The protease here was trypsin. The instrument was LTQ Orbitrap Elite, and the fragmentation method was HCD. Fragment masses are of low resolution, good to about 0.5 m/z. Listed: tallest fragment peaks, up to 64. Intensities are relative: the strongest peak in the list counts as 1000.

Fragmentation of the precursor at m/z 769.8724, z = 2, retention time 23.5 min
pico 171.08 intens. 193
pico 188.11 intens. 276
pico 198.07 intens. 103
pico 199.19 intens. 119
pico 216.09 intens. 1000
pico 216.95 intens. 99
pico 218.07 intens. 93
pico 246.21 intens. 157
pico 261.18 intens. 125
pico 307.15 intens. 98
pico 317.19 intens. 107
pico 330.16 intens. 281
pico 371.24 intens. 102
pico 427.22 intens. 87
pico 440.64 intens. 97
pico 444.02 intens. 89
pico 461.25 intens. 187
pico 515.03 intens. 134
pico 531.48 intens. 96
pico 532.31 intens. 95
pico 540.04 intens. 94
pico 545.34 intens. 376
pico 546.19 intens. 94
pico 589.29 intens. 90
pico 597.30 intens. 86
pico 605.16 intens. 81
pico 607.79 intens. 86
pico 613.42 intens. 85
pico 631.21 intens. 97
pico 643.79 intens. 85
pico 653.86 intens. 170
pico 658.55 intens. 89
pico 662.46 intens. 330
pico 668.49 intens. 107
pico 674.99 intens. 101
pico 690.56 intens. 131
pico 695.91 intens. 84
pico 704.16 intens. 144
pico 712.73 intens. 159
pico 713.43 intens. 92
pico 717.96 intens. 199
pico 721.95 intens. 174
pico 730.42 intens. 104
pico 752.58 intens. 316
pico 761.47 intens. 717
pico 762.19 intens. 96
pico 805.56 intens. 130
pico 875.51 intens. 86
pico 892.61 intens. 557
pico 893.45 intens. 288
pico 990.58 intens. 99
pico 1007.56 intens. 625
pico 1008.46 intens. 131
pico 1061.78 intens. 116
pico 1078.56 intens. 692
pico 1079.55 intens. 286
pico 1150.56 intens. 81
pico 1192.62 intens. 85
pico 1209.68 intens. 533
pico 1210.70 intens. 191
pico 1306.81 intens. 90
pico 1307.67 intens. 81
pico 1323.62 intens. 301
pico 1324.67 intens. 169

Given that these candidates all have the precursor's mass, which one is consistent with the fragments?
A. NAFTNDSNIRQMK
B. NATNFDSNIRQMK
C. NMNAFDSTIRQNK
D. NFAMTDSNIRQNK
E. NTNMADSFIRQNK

Answer: E, NTNMADSFIRQNK.

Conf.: secure
Annotated peaks:
mz,ion
216.09,b2+
1078.56,y9+
1007.56,y8+
892.61,y7+
1209.68,y10+
545.34,y4+
662.46,y11++
1323.62,y11+
893.45,y7+ M+1
1079.55,y9+ M+1
330.16,b3+
188.11,a2+
1210.70,y10+ M+1
461.25,b4+
1324.67,y11+ M+1
1008.46,y8+ M+1
805.56,y6+
261.18,y2+
199.19,b2-NH3+
198.07,b2-H2O+
371.24,y3-H2O+
546.19,y4+ M+1
540.04,y9++
658.55,y5+
875.51,y7-NH3+
1192.62,y10-NH3+
1150.56,b10+